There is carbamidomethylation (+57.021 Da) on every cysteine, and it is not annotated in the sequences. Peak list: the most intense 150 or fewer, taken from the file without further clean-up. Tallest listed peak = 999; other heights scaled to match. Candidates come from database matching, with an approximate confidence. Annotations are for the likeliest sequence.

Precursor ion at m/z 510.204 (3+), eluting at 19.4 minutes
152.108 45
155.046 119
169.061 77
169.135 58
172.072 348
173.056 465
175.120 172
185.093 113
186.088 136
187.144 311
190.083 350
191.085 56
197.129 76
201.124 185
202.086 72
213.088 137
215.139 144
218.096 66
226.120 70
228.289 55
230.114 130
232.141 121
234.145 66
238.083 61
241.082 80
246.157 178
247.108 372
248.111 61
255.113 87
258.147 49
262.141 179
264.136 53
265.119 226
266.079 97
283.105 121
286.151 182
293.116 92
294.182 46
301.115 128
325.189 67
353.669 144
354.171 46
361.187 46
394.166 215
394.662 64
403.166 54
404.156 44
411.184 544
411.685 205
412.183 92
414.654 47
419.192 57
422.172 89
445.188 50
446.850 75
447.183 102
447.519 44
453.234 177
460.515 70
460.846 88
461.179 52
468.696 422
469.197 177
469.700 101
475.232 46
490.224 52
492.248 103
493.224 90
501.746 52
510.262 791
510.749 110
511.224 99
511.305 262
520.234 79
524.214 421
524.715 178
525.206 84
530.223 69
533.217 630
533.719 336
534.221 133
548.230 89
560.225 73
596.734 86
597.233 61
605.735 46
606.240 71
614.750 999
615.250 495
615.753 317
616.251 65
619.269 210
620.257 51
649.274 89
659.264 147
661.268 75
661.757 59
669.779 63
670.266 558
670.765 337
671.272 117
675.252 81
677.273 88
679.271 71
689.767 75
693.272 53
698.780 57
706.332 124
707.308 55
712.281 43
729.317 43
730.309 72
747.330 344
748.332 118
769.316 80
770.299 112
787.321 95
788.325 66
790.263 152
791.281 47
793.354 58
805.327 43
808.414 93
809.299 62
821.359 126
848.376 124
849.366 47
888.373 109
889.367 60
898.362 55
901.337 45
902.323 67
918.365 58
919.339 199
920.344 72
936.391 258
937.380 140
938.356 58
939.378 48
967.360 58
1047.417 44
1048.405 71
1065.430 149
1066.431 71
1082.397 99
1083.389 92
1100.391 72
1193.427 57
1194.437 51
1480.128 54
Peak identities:
* 262.141 = y2
* 422.172 = y3
* 706.332 = y5
* 353.669 = y5++
* 821.359 = y6
* 411.184 = y6++
* 936.391 = y7
* 468.696 = y7++
* 1065.430 = y8
* 533.217 = y8++
* 614.750 = y9++
* 173.056 = b2
* 301.115 = b3
* 404.156 = y3-H2O
* 918.365 = y7-H2O
* 1047.417 = y8-H2O
* 1048.405 = y8-NH3
* 524.214 = y8-H2O++
* 606.240 = y9-NH3++
* 669.779 = y10-H2O++
* 670.266 = y10-NH3++
* 698.780 = y11-NH3++
* 155.046 = b2-H2O
* 283.105 = b3-H2O
* 186.088 = int. GQ
* 265.119 = int. YE-CO
* 293.116 = int. YE
* 560.225 = int. DRQC
* 354.171 = y5++ M+1
* 411.685 = y6++ M+1
* 469.197 = y7++ M+1
* 469.700 = y7++ M+2
* 524.715 = y8-H2O++ M+1
* 533.719 = y8++ M+1
* 534.221 = y8++ M+2
* 615.250 = y9++ M+1
* 615.753 = y9++ M+2
* 616.251 = y9++ M+3
* 670.765 = y10-NH3++ M+1
* 671.272 = y10-NH3++ M+2
* 1066.431 = y8 M+1
Ranking:
* DGQYEDDRQCDK (prob. 0.99)
PTMs: only the fixed ones | Intensity explained: 44% | Bond coverage: 8 of 11 | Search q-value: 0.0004 | Protein: Chitin-binding type-2 domain-containing protein (101739926, A0A8R2AIH9) | Residues: 24-35 | Measured neutral mass: 1527.590 Da | Order not fixed by the main ion series: D1-G2, R8-Q9, D11-K12

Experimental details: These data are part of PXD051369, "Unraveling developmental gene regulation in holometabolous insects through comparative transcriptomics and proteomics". The biological source of the sample is Bombyx mori. Cryo-milled whole animals lysed in LDS/DTT, short NuPAGE gel run, in-gel trypsin digestion, C18 StageTips; 50 cm C18 nanoLC, Orbitrap Exploris 480, positive mode, top-20 DDA; MaxQuant LFQ. Experimental condition: material: whole animal; time: pupa, day 3 post-pupation; stage: pupa. The proteins had been digested by trypsin. Recorded with HCD fragmentation (instrument: Orbitrap Exploris 480).